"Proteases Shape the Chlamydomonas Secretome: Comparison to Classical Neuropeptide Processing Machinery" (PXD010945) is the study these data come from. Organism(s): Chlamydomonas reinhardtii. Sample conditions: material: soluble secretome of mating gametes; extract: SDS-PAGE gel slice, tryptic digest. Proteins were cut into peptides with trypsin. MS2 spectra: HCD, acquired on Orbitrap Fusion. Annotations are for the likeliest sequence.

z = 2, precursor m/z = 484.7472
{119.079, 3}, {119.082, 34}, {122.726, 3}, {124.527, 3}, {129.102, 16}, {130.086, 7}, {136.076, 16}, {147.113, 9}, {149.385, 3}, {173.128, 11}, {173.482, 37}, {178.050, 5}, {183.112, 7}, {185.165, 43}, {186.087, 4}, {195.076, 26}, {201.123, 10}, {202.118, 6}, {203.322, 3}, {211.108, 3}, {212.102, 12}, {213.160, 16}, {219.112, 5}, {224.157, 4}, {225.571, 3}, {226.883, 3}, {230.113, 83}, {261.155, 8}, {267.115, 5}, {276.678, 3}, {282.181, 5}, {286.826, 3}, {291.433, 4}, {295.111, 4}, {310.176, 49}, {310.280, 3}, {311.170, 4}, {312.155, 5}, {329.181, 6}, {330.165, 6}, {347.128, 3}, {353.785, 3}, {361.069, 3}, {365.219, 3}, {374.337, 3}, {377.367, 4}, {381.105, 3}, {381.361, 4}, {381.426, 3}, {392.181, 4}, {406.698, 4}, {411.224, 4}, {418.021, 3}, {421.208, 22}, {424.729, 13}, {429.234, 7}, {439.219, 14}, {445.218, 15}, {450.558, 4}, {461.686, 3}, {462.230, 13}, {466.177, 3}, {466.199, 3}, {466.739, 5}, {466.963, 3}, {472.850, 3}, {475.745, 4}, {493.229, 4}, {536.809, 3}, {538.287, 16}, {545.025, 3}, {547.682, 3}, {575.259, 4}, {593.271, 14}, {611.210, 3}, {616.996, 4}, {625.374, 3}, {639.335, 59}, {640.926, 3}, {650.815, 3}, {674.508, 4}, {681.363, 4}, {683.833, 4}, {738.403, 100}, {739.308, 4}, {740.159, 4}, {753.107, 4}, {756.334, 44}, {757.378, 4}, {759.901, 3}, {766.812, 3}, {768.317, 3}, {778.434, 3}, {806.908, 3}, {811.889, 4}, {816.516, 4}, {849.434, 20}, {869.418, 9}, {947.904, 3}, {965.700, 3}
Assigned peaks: 129.10 is y1-H2O | 130.09 is y1-NH3 | 136.08 is immonium Y | 147.11 is y1 | 185.17 is a2 | 213.16 is b2 | 261.16 is y2 | 462.23 is y4 | 475.75 is precursor-H2O++ | 575.26 is y5-H2O | 593.27 is y5 | 739.31 is y6-NH3 | 756.33 is y6 | 869.42 is y7
Possible peptides:
1. VLYMSNNK [99%]
Modifications: none | Molecular formula: C42H69N11O13S | Calculated monoisotopic mass: 967.4797 Da | Precursor mass error: +0.1 ppm | Share of listed intensity explained: 21% | Bond coverage: 6 of 7 | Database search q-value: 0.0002 | Source protein: Dynein axonemal light chain 1 (LC1, Q9XHH2) | Observed mass: 967.480 Da